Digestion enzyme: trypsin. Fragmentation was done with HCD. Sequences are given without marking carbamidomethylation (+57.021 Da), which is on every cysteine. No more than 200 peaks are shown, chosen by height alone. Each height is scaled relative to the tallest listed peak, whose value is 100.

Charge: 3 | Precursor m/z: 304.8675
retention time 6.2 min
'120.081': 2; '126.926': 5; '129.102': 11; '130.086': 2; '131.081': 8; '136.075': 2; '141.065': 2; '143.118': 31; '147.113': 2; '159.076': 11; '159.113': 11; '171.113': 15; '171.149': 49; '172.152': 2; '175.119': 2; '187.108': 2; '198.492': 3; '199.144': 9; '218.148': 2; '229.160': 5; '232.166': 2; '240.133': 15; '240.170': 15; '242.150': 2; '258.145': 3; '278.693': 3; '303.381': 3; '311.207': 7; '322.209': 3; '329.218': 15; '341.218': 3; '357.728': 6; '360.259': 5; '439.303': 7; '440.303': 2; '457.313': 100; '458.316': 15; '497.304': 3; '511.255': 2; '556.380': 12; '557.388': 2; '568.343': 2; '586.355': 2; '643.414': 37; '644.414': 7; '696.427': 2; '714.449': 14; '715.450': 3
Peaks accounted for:
129.102 → y1-18
130.086 → y1-17
131.081 → internal AS-28
141.065 → internal AS-18
143.118 → internal VA-28
147.113 → y1
159.076 → internal AS
159.113 → internal SV-28
171.113 → internal VA
171.149 → a2
172.152 → a2 iso1
187.108 → internal SV
199.144 → b2
218.148 → y2
229.160 → y4^2+
240.133 → internal VAS-18
240.170 → internal PK(+14.02)
258.145 → internal VAS
278.693 → y5^2+
311.207 → internal PK(+14.02)A
322.209 → y6^2+
357.728 → y7^2+
360.259 → y3
439.303 → y4-18
440.303 → y4-18 iso1
457.313 → y4
458.316 → y4 iso1
556.380 → y5
557.388 → y5 iso1
643.414 → y6
644.414 → y6 iso1
714.449 → y7
715.450 → y7 iso1
Best match: VVASVPK(+14.02)AK, 85%
Modified residues: methylation on K7; Matched intensity: 90%; Bond coverage: 7 of 8; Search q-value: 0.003; Measured neutral mass: 911.581 Da